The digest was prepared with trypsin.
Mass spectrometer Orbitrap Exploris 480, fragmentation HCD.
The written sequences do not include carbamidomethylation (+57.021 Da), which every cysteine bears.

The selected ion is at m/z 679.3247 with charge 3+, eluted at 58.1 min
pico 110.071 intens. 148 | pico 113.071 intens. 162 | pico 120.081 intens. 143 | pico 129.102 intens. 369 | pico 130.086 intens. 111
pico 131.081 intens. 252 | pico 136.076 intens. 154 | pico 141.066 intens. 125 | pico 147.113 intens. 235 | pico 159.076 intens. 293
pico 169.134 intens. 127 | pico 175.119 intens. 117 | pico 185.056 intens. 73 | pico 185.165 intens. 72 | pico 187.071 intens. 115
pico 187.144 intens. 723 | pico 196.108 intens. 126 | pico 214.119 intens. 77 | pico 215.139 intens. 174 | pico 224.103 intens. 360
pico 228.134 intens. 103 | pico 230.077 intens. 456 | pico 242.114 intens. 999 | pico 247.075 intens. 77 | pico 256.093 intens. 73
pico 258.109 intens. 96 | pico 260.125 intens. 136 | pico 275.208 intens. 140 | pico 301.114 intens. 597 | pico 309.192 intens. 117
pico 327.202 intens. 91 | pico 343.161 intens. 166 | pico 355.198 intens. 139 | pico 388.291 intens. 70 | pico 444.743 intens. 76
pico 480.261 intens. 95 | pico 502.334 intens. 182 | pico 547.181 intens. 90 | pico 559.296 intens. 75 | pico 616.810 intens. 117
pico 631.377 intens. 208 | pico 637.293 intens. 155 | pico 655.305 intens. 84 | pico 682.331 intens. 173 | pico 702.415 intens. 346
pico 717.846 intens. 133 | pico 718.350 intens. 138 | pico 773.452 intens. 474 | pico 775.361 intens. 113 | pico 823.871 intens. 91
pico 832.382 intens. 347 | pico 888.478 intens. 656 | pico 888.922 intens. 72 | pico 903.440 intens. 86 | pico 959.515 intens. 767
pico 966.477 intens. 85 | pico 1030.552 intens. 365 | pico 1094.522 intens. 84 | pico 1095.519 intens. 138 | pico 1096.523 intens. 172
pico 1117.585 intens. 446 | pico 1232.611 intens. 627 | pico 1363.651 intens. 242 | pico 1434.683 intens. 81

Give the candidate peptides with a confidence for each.
GTTINDAMDSAADAAENLKK 99%

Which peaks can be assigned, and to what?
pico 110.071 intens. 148 unknown | pico 113.071 intens. 162 unknown | pico 120.081 intens. 143 unknown | pico 129.102 intens. 369 y1-18 | pico 130.086 intens. 111 y1-17
pico 131.081 intens. 252 a2 | pico 136.076 intens. 154 unknown | pico 141.066 intens. 125 b2-18 | pico 147.113 intens. 235 y1 | pico 159.076 intens. 293 b2
pico 169.134 intens. 127 unknown | pico 175.119 intens. 117 unknown | pico 185.056 intens. 73 unknown | pico 185.165 intens. 72 unknown | pico 187.071 intens. 115 int DA
pico 187.144 intens. 723 int TI-28 | pico 196.108 intens. 126 unknown | pico 214.119 intens. 77 unknown | pico 215.139 intens. 174 int TI | pico 224.103 intens. 360 unknown
pico 228.134 intens. 103 int IN | pico 230.077 intens. 456 int ND | pico 242.114 intens. 999 b3-18 | pico 247.075 intens. 77 int MD | pico 256.093 intens. 73 unknown
pico 258.109 intens. 96 int AAD | pico 260.125 intens. 136 b3 | pico 275.208 intens. 140 y2 | pico 301.114 intens. 597 int NDA | pico 309.192 intens. 117 unknown
pico 327.202 intens. 91 unknown | pico 343.161 intens. 166 int IND | pico 355.198 intens. 139 b4-18 | pico 388.291 intens. 70 y3 | pico 444.743 intens. 76 y8^2
pico 480.261 intens. 95 y9^2 | pico 502.334 intens. 182 y4 | pico 547.181 intens. 90 unknown | pico 559.296 intens. 75 y11^2 | pico 616.810 intens. 117 y12^2
pico 631.377 intens. 208 y5 | pico 637.293 intens. 155 unknown | pico 655.305 intens. 84 b7-18 | pico 682.331 intens. 173 y13^2 | pico 702.415 intens. 346 y6
pico 717.846 intens. 133 y14^2 | pico 718.350 intens. 138 y14^2 iso1 | pico 773.452 intens. 474 y7 | pico 775.361 intens. 113 y15^2 | pico 823.871 intens. 91 y16-17^2
pico 832.382 intens. 347 y16^2 | pico 888.478 intens. 656 y8 | pico 888.922 intens. 72 y17^2 | pico 903.440 intens. 86 unknown | pico 959.515 intens. 767 y9
pico 966.477 intens. 85 unknown | pico 1030.552 intens. 365 y10 | pico 1094.522 intens. 84 unknown | pico 1095.519 intens. 138 unknown | pico 1096.523 intens. 172 unknown
pico 1117.585 intens. 446 y11 | pico 1232.611 intens. 627 y12 | pico 1363.651 intens. 242 y13 | pico 1434.683 intens. 81 y14

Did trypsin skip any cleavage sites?
Total missed: 1 (after K19).

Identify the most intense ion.
m/z 242.114 is labelled b3-18, which refers to the first 3 residues (GTT), charge 1+ after loss of water.

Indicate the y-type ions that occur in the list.
y1, y2, y3, y4, y5, y6, y7, y8, y9, y10, y11, y12, y13, y14, y15, y16 and y17.

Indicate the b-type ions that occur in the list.
b2 and b3.